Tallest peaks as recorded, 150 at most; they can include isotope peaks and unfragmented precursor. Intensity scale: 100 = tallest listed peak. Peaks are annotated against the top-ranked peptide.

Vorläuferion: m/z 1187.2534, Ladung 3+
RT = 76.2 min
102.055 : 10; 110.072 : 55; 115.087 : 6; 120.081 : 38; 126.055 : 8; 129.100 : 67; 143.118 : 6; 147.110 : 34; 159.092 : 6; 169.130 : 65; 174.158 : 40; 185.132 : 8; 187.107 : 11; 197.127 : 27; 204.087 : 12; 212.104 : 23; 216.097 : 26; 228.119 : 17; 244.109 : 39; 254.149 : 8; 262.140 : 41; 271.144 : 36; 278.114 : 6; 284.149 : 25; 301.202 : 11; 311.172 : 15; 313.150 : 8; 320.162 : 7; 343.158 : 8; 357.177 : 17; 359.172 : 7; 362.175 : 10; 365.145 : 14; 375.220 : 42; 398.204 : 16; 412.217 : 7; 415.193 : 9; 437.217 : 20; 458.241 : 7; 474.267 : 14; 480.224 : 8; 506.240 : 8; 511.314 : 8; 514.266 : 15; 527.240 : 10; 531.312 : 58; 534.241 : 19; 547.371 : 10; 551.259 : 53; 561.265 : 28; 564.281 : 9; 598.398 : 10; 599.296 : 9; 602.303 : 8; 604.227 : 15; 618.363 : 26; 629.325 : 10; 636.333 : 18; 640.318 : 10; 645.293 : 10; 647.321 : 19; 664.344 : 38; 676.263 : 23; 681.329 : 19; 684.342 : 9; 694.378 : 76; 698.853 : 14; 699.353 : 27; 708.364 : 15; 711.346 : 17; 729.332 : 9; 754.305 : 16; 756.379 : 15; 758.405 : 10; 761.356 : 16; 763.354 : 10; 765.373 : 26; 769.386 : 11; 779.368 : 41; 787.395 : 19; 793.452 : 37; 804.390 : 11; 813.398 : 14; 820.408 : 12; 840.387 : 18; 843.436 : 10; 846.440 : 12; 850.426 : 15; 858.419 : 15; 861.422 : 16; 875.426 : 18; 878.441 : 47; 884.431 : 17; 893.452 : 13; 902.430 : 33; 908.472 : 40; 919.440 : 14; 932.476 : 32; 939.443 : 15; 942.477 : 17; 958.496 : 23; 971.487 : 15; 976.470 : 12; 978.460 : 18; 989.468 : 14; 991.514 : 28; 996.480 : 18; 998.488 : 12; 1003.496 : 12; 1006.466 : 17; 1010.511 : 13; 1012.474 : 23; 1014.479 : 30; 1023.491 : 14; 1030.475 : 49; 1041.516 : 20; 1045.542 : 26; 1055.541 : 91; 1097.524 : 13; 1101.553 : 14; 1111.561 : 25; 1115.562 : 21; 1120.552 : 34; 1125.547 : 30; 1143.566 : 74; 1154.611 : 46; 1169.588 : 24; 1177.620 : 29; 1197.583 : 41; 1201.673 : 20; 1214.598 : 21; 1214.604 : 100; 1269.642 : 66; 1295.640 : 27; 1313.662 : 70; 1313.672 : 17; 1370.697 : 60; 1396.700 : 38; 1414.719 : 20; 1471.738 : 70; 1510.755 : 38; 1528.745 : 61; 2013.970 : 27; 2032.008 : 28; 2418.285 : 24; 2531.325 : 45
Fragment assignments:
y9	1055.541
y6	694.378
b9	1143.566
b11	1313.662
y13	1471.738
y11	1269.642
b13	1528.745
y12	1370.697
y5	531.312
immonium H	110.072
b8	1030.475
y10	1154.611
y3	375.220
b10-NH3	1197.583
y2	262.140
y8	908.472
b13-H2O	1510.755
b12-H2O	1396.700
immonium F	120.081
y7	793.452
y1	147.110
b7	902.430
b9-H2O	1125.547
y18	2032.008
internal PVSNY	561.265
internal PV	197.127
b11-H2O	1295.640
b12-NH3 2+	699.353
y18-H2O	2013.970
a2	216.097
b8-H2O	1012.474
internal NP	212.104
a9	1115.562
b10	1214.598
b12	1414.719
b3	357.177
internal NPVS	398.204
b13-NH3 2+	756.379
internal NPV	311.172
b12-H2O 2+	698.853
b14 2+	813.398
internal SNY	365.145
internal VS	187.107
b14-H2O 2+	804.390
a1	102.055
internal FNHQ	527.240
b10-NH3 2+	599.296
internal TNP	313.150
internal VTNP	412.217
internal VYG	320.162
internal NY	278.114
Candidate: ENLFFNHQLAVTNPVSNYTTN(deam)VFDVYGVIDK (99%)
Precursor mass error: +2.1 ppm
Backbone bonds with an ion: 21 of 30
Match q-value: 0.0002
Measured neutral mass: 3558.738 Da
Order not fixed by the main ion series: E1-L3, F4-H7, V15-Y18, G27-V28

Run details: The protease here was trypsin.